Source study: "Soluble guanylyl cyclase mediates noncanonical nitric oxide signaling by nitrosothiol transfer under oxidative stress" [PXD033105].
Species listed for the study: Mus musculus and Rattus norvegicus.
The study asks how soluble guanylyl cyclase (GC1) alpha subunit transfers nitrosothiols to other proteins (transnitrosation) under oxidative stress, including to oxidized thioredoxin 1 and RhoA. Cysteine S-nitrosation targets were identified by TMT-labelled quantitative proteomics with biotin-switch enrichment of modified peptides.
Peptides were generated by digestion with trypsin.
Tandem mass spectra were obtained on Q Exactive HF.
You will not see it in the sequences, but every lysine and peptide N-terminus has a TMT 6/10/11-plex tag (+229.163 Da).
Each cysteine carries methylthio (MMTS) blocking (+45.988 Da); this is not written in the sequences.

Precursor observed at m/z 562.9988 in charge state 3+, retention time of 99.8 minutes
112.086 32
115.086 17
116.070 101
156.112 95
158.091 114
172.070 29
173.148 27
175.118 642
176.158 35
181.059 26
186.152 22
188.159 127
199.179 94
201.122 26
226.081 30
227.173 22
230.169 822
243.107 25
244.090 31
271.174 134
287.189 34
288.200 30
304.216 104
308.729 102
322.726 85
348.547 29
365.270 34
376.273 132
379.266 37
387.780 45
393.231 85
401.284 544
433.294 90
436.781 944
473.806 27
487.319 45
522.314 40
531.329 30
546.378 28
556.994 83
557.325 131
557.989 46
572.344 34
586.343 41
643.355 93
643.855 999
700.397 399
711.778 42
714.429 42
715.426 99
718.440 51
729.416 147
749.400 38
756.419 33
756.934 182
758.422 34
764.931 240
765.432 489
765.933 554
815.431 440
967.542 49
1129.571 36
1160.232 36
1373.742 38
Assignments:
y1 +R 175.118
y2 +I 288.200
y3 +L 401.284
y7 815.431
b1 +G 287.189
b2(2+) +K 322.726
b3(2+) +L 379.266
b4(2+) +D 436.781
b6(2+) +GN 522.314
b7(2+) +Q 586.343
b8(2+) +D 643.855
b9(2+) +L 700.397
b10(2+) +I 756.934
y1-NH3 158.091
y2-NH3 271.174
precursor-H2O(3+) 556.994
precursor-NH3(3+) 557.325
internal GN 172.070
internal LI-CO 199.179
internal LI 227.173
internal NQ 243.107
internal QD 244.090
imm R-NH3 112.086
whole tag 230.169
Call: GKLDGNQDLIR - 99%
Monoisotopic mass: 1685.9830 Da | Precursor error: -5.0 ppm | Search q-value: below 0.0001 | Observed mass: 1685.975 Da